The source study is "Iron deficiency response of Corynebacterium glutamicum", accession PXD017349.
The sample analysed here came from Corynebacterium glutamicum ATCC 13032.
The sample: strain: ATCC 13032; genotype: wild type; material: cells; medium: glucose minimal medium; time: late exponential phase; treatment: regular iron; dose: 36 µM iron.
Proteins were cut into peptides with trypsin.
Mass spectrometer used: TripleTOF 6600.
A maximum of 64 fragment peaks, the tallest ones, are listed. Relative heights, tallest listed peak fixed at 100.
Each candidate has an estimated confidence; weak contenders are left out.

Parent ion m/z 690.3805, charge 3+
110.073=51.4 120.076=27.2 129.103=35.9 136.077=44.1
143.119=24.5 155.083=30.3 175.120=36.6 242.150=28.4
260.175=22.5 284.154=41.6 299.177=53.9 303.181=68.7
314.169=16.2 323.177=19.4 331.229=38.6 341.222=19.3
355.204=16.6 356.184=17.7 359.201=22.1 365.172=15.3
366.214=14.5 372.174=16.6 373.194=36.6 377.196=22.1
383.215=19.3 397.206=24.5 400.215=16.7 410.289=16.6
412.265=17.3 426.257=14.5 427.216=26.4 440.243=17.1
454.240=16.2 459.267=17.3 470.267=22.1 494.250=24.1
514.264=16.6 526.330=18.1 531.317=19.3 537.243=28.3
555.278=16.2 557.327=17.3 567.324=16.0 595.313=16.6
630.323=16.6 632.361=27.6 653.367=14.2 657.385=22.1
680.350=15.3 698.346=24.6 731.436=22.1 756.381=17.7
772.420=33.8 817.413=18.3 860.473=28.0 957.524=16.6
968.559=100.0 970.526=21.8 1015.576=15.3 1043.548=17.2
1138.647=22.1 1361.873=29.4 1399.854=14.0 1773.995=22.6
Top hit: MKLAVIGGDGIGPEVTAEALK
Probability: 0.90
Elemental formula: C91H157N23O29S | Cleavages seen: 6 of 20 | Protein: 3-isopropylmalate dehydrogenase (leuB, P94631) | Position in protein: 1-21 | Taxon: Corynebacterium glutamicum | Observed mass: 2068.120 Da | Order taken from the database: M1-G12, A17-E18, A19-K21
Peaks accounted for: 331.229 y_3 | 129.103 y_1-H2O | 860.473 y_8 | 632.361 y_6 | 698.346 y_15-H2O++ | 470.267 y_9-H2O++ | 731.436 y_7 | 531.317 y_5 | 957.524 y_9 | 366.214 y_7++ | 426.257 b_4-H2O